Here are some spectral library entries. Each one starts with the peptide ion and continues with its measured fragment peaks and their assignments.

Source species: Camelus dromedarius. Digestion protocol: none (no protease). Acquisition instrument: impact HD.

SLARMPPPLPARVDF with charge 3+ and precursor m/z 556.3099
* 314.683	2.6
* 325.190	3.8
* 328.681	12.1 "b6++"
* 352.689	11.0 "y6++"
* 363.210	3.4
* 368.209	4.4
* 377.207	32.1 "b7++"
* 395.206	2.3
* 424.253	2.8
* 425.732	12.6 "b8++"
* 428.259	2.8 "b4+"
* 471.050	1.8
* 473.064	3.2
* 475.078	1.8
* 482.273	2.3 "b9++"
* 508.288	5.5
* 511.285	3.1
* 522.980	2.3
* 539.290	5.9 "int(PARVD)"
* 553.127	24.7
* 553.291	1.6
* 559.301	21.8 "b5+"
* 561.156	2.2
* 607.322	6.6 "y5+"
* 622.346	2.7
* 636.379	4.6
* 640.327	3.5
* 644.386	2.5
* 656.354	4.4 "b6+"
* 687.354	2.1 "y6-NH3+"
* 704.370	100.0 "y6+"
* 735.432	6.7
* 749.465	2.2
* 763.429	1.7
* 817.458	5.9 "y7+"
* 914.509	8.4 "y8+"
* 959.602	2.4
* 963.539	7.2 "b9+"
* 1011.555	1.8 "y9+"
* 1046.635	2.1
Conf.: 99%

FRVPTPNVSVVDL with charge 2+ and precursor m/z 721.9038
* 286.176	4.9 "int(VSV)"
* 304.177	4.3 "b2+"
* 314.171	5.5 "int(VVD)"
* 346.196	25.4 "y3+"
* 380.193	5.9
* 401.202	13.2 "int(SVVD)"
* 403.244	14.5 "b3+"
* 406.723	10.7 "b7++"
* 442.260	8.5
* 445.259	6.2
* 456.258	38.1 "b8++"
* 479.261	4.0
* 482.259	8.9
* 490.768	100.0 "b9-H2O++"
* 497.272	4.1 "int(PNVSV)"
* 499.774	46.1 "b9++"
* 526.304	7.9
* 532.296	4.1 "y5+"
* 535.311	5.4
* 540.302	69.4 "b10-H2O++"
* 549.308	19.8 "b10++"
* 573.347	4.1 "a5+"
* 598.842	12.3 "b11++"
* 601.344	54.8 "b5+"
* 656.355	6.5 "b12++"
* 669.391	5.1
* 711.368	7.8
* 769.437	4.7
* 812.439	25.5 "b7+"
* 842.461	12.0 "y8+"
* 883.512	9.2 "a8+"
* 911.509	42.4 "b8+"
* 980.529	36.0 "b9-H2O+"
* 998.540	34.6 "b9+"
* 1062.580	22.2
* 1069.615	8.4 "a10+"
* 1097.608	58.3 "b10+"
* 1190.748	14.2
* 1196.676	14.6 "b11+"
* 1442.784	5.4
Conf.: 99%

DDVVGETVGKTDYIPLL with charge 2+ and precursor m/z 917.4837
* 245.186	5.1 "y2+"
* 324.227	3.7
* 330.132	12.1 "b3+"
* 342.237	100.0 "y3+"
* 342.397	3.6
* 397.240	3.2
* 429.197	7.8 "b4+"
* 444.202	3.0
* 455.326	4.3 "y4+"
* 486.226	3.6 "b5+"
* 516.215	3.1
* 615.267	4.2 "b6+"
* 678.341	16.0
* 698.298	6.8 "b7-H2O+"
* 716.320	9.3 "b7+"
* 749.413	3.5
* 777.419	9.8
* 797.375	7.0 "b8-H2O+"
* 878.470	3.9
* 921.522	7.7
* 1064.525	6.1
* 1217.575	4.5
Conf.: 99%

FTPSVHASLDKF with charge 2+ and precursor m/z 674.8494
* 294.180	5.8 "y2+"
* 355.200	3.8
* 403.223	6.0
* 418.232	6.3
* 421.216	5.3 "int(PSVH)"
* 456.236	4.2
* 458.744	3.8 "y8++"
* 468.249	20.3
* 470.242	4.6
* 477.257	5.2
* 492.251	7.1 "int(PSVHA)"
* 496.244	3.8
* 514.263	5.5 "b5-H2O+"
* 541.272	4.1
* 541.779	8.4 "y10-H2O++"
* 550.787	100.0 "y10++"
* 569.254	8.4
* 579.288	5.2 "int(PSVHAS)"
* 585.249	4.6
* 601.310	10.4 "y11++"
* 609.322	6.2 "y5+"
* 665.839	7.2 "p-H2O++"
* 668.398	7.1
* 669.340	4.0
* 672.350	5.3
* 680.356	9.2 "y6+"
* 692.367	4.9
* 698.395	8.0
* 807.396	11.0
* 817.416	19.1 "y7+"
* 860.444	3.8
* 886.354	4.5
* 916.481	4.6 "y8+"
* 935.490	6.2
* 971.522	4.1
* 1064.541	6.1
* 1100.568	19.8 "y10+"
* 1183.606	4.7 "b11+"
* 1267.664	4.1
* 1298.665	5.4
Conf.: 99%